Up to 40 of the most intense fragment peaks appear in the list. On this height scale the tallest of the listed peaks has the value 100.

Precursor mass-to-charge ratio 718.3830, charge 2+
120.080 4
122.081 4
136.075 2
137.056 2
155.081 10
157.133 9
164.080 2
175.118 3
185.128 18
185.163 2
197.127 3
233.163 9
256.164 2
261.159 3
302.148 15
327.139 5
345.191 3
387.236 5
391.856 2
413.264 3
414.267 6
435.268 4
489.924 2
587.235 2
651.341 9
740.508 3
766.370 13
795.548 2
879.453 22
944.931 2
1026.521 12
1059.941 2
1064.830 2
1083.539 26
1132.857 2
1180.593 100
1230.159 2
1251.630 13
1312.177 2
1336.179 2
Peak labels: 120.08 Imm-F, 155.08 internal PG, 157.13 a2, 175.12 y1, 185.13 b2, 233.16 internal FL-CO, 256.16 b3, 261.16 internal FL, 302.15 internal PGF, 435.27 y3, 651.34 y5, 766.37 y6, 879.45 y7, 1026.52 y8, 1083.54 y9, 1180.59 y10, 1251.63 y11
Possible peptides:
1. AIAPGFLDTDIFR | almost certain, 99%
Theoretical neutral mass: 1434.7507 Da | Bond coverage: 9 of 12 | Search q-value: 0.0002 | Measured neutral mass: 1434.751 Da | Order not shown by the fragments: A1-I2, T9-D10, I11-F12

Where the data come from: The biological material was derived from Arabidopsis thaliana. Sample details: strain: Col-0; extract: anti-YFP co-immunoprecipitate. enzyme=trypsin. These spectra were measured on Q Exactive. Multiply charged fragments may be listed at their singly charged m/z, since the data were charge-deconvoluted.